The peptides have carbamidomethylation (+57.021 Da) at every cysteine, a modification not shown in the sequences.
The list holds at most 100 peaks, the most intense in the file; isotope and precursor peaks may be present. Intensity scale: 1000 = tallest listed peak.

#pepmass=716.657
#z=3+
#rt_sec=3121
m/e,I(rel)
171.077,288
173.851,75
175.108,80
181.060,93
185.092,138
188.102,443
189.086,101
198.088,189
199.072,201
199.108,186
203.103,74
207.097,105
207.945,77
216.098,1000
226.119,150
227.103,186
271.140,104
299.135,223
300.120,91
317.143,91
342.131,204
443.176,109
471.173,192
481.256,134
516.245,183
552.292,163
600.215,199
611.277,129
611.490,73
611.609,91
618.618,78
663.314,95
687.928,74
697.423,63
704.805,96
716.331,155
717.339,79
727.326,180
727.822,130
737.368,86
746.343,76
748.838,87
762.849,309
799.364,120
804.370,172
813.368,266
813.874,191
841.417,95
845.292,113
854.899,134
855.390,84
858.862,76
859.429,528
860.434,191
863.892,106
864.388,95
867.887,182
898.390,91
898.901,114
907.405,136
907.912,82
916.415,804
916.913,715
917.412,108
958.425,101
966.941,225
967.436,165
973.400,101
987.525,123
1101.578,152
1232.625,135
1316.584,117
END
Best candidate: NTTPEDEEMNKPVFHATTS
Estimated probability: 99%
Lower-ranked matches: -
Modified residues: none
Calculated mass: 2146.9477 Da
Bonds covered: 10 of 18
Source protein: Vitellogenin (RvY_01073-1, A0A1D1UL42)
Protein positions: 1116-1134
Organism: Ramazzottius varieornatus
Explained peaks: 175.108: int(TT-CO), 185.092: int(TT-H2O), 188.102: a_2, 189.086: y_2-H2O, 198.088: b_2-H2O, 199.072: b_2-NH3, 199.108: int(TP), 203.103: int(TT), 207.097: y_2, 216.098: b_2, 227.103: int(PE), 299.135: b_3-H2O, 300.120: b_3-NH3, 317.143: b_3, 342.131: int(PED), 443.176: int(TPED), 471.173: int(PEDE), 481.256: int(PVFH), 516.245: y_5, 552.292: int(PVFHA), 600.215: int(PEDEE), 611.277: y_16³⁺, 611.609: y_16³⁺ M+1, 663.314: y_6, 841.417: y_8-H2O, 859.429: y_8, 860.434: y_8 M+1, 867.887: y_15²⁺, 907.405: y_16-H2O²⁺, 907.912: y_16-H2O²⁺ M+1, 916.415: y_16²⁺, 916.913: y_16²⁺ M+1, 917.412: y_16²⁺ M+2, 958.425: y_17-NH3²⁺, 966.941: y_17²⁺, 967.436: y_17²⁺ M+1, 987.525: y_9, 1101.578: y_10, 1232.625: y_11

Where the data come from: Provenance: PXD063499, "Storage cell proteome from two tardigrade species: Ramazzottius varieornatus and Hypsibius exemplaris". The study covers Ramazzottius varieornatus and Hypsibius exemplaris. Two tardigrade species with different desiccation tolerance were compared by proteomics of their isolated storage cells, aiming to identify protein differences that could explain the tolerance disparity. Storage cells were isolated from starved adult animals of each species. Recorded for this sample: material: storage cells; treatment: starved 48 h. Digestion of the proteins employed trypsin. Which instrument and fragmentation? Orbitrap Exploris 480 and HCD.